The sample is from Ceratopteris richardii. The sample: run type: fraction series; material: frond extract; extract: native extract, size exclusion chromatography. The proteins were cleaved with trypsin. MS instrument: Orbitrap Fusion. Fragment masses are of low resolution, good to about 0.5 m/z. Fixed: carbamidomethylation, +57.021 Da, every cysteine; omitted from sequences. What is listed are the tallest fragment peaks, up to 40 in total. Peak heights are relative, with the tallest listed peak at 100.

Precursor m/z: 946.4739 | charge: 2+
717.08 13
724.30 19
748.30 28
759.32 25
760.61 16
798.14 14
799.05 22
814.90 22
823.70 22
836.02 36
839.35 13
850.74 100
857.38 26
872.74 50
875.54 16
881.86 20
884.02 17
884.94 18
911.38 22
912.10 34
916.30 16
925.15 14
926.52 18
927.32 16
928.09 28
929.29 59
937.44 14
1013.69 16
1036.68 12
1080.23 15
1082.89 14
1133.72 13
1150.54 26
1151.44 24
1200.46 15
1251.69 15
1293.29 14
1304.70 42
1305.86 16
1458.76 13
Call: VEGLETLDYLDNLQNR
How sure: very likely, 90%
Molecular formula: C81H130N22O30
Calculated mass: 1890.9323 Da
Bond coverage: 4 of 15
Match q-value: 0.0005
Species: Ceratopteris richardii
Precursor neutral mass: 1890.933 Da
Assignments: 724.30: b7-18, 759.32: y6, 839.35: b8-18, 857.38: b8, 872.74: y7, 937.44: p-18(2+), 1133.72: b10, 1150.54: y9, 1151.44: y9 M+1, 1458.76: b13-17